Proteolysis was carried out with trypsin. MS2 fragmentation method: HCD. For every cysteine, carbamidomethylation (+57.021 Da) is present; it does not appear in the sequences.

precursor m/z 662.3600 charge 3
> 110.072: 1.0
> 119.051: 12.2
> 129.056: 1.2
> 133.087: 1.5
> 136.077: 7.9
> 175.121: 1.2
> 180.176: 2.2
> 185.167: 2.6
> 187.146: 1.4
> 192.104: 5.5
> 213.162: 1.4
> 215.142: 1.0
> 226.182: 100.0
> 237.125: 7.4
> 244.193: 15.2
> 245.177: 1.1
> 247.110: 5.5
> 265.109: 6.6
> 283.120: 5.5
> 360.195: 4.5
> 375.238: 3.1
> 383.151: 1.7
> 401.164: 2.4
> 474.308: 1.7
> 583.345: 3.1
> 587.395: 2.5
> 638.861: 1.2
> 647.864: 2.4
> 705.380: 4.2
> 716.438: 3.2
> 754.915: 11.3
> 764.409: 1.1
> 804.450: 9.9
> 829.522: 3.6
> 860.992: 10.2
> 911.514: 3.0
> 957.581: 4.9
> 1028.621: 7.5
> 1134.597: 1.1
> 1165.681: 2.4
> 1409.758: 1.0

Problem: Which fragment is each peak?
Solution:
175.121	y1
375.238	y3
474.308	y4
587.395	y5
716.438	y6
829.522	y7
957.581	y8
1028.621	y9
1165.681	y10
583.345	y10^2
647.864	y11^2
1409.758	y12
705.380	y12^2
754.915	y13^2
804.450	y14^2
860.992	y15^2
911.514	y16^2
638.861	y11-H2O^2
247.110	b2-H2O
360.195	b3-H2O
237.125	a2
110.072	immonium H
136.077	immonium Y

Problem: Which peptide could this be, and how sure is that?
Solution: {"YTLVVDEHAQLELVSLR": "probable"}

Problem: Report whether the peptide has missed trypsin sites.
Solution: None present.

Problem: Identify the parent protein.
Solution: C-Jun-amino-terminal kinase-interacting protein 1 (MAPK8IP1, Q9UQF2), residues 381 to 397.

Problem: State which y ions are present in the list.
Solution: y1, y3, y4, y5, y6, y7, y8, y9, y10, y11, y12, y13, y14, y15 and y16.

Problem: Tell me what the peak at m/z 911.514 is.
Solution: Ion: y16^2. m/z: 911.514. Corresponds to the last 16 residues (TLVVDEHAQLELVSLR), charge 2+.